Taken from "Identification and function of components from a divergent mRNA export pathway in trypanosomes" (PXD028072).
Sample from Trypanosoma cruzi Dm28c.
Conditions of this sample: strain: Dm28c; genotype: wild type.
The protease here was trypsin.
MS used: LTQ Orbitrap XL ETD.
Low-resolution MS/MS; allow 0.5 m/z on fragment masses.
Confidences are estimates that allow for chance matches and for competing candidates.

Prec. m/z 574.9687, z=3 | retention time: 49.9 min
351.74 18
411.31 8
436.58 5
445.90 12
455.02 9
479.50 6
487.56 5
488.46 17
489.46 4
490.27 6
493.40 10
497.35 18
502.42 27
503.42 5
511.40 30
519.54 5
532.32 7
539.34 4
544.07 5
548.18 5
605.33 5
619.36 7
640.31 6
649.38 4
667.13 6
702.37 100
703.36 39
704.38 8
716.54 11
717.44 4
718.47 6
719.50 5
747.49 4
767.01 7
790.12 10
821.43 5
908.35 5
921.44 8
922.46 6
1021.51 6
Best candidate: (fo)-HKIELGDSLPDLETK - unlikely, 30%
Precursor neutral mass: 1721.884 Da
Explained peaks:
351.74,y6²⁺
411.31,b7²⁺
445.90,b8-H2O²⁺
455.02,b8²⁺
490.27,y4
502.42,b9-H2O²⁺
511.40,b9²⁺
605.33,y5
649.38,b5
702.37,y6
703.36,y6 M+1
821.43,b7
908.35,b8
1021.51,b9